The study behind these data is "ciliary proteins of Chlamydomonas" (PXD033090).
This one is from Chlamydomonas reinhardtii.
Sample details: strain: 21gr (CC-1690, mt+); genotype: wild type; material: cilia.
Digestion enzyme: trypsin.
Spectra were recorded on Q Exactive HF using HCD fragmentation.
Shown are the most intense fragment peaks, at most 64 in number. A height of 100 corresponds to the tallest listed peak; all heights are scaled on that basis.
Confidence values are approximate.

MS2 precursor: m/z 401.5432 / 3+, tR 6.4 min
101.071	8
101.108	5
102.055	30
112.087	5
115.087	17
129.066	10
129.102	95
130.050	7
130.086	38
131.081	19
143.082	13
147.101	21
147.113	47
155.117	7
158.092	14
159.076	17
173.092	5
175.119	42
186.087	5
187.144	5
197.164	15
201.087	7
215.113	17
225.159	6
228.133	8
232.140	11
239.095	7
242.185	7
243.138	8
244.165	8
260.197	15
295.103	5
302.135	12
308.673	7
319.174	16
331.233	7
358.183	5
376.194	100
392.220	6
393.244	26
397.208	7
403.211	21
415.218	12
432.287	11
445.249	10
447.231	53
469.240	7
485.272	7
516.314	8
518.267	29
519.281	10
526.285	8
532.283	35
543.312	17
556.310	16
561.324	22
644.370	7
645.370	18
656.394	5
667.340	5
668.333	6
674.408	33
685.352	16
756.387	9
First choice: KNLEAEAAGSGR - 98%
Modifications: none
Theoretical neutral mass: 1201.6051 Da
Intensity explained: 36%
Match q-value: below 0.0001
Stretches of unproven order: K1-E4
Fragment matches: 101.108 is a1 | 102.055 is immonium E | 112.087 is immonium R-NH3 | 158.092 is y1-NH3 | 175.119 is y1 | 215.113 is y2-NH3 | 232.140 is y2 | 243.138 is b4^2 | 319.174 is y3 | 358.183 is y4-H2O | 376.194 is y4 | 447.231 is y5 | 485.272 is b4 | 518.267 is y6 | 556.310 is b5 | 667.340 is b6-H2O | 685.352 is b6 | 756.387 is b7
Likely interfering peptide: KLETAIK, 2+, precursor 401.76. Ions: 147.113 is y1 | 242.185 is b2 | 260.197 is y2 | 331.233 is y3 | 543.312 is b5 | 561.324 is y5 | 656.394 is b6 | 674.408 is y6